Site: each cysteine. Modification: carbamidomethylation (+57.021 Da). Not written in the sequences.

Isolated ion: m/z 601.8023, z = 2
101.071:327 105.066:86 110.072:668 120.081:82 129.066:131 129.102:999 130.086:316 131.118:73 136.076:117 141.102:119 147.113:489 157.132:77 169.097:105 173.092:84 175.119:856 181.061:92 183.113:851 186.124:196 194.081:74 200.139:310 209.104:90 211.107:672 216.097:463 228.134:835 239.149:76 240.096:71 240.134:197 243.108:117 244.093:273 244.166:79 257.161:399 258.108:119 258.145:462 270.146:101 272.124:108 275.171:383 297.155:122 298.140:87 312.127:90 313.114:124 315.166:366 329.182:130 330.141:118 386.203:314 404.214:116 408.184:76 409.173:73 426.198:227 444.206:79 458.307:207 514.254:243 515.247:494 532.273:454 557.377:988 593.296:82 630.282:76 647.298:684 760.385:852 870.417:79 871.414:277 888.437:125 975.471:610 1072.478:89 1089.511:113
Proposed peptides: {"LNSQLDQEQK": "secure, 99%"}
Mods: none; Share of listed intensity explained: 66%; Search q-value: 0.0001; Species: Neurospora crassa; Order not shown by the fragments: none
Fragment assignments:
y1: 147.113
y2: 275.171
y3: 404.214
y4: 532.273
y5: 647.298
y6: 760.385
y7: 888.437
y8: 975.471
y9: 1089.511
b2: 228.134
b3: 315.166
y1-H2O: 129.102
y1-NH3: 130.086
y2-H2O: 257.161
y2-NH3: 258.145
y3-H2O: 386.203
y4-H2O: 514.254
y4-NH3: 515.247
y7-NH3: 871.414
y9-NH3: 1072.478
b2-NH3: 211.107
b3-H2O: 297.155
b3-NH3: 298.140
b4-NH3: 426.198
a2: 200.139
parent-NH3²⁺: 593.296
internal SQ: 216.097
internal QE-H2O: 240.096
internal DQ: 244.093
internal QE: 258.108
internal NSQ-H2O: 312.127
internal SQL: 329.182
internal NSQ: 330.141
internal SQLD: 444.206
imm. Q: 101.071

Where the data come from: Origin (species): Neurospora crassa. Conditions of this sample: strain: FGSC 2489; genotype: wild type; medium: Vogel's salts, pre-grown on 2% sucrose; treatment: glucomannodextrins; dose: 2 mM; time: 2 minute. Proteolysis: trypsin. Mass spectrometer used: Q Exactive.